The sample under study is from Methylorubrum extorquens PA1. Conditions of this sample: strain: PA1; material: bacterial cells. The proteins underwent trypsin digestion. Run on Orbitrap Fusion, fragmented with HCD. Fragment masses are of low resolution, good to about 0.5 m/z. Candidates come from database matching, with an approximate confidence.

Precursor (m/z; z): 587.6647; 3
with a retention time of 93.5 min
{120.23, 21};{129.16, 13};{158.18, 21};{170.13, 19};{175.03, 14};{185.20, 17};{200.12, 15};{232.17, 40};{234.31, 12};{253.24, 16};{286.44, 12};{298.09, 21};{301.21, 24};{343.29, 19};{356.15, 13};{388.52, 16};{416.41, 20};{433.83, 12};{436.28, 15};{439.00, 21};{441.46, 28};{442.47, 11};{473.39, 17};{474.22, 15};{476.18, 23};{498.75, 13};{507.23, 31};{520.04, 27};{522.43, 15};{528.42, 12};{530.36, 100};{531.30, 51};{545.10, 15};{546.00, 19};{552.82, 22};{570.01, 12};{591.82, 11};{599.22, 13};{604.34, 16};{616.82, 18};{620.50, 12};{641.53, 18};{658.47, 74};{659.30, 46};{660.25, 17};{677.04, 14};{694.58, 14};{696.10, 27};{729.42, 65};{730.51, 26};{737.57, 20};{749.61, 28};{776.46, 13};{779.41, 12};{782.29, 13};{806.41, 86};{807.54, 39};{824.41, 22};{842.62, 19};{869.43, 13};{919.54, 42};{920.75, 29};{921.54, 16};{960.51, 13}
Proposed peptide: (carb)-AHLAAIGELLAQGGAIGR 85%
Mass error: +1.7 ppm
Share of listed intensity explained: 39%
Backbone bonds with an ion: 11 of 17
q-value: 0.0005
Protein: YicC family protein (KEC54_11470, A0AAX3WPE8)
Location: 240-257
Taxon: Methylorubrum extorquens
Precursor neutral mass: 1759.972 Da
Order taken from the database: A1-A4, I6-E8, A15-I16
Peak identities:
y1 175.03
y2 232.17
y4 416.41
y5 473.39
y6 530.36
y7 658.47
y8 729.42
y9 842.62
b4 436.28
b5 507.23
b8 806.41
b9 919.54
y8 isotope 730.51
b8 isotope 807.54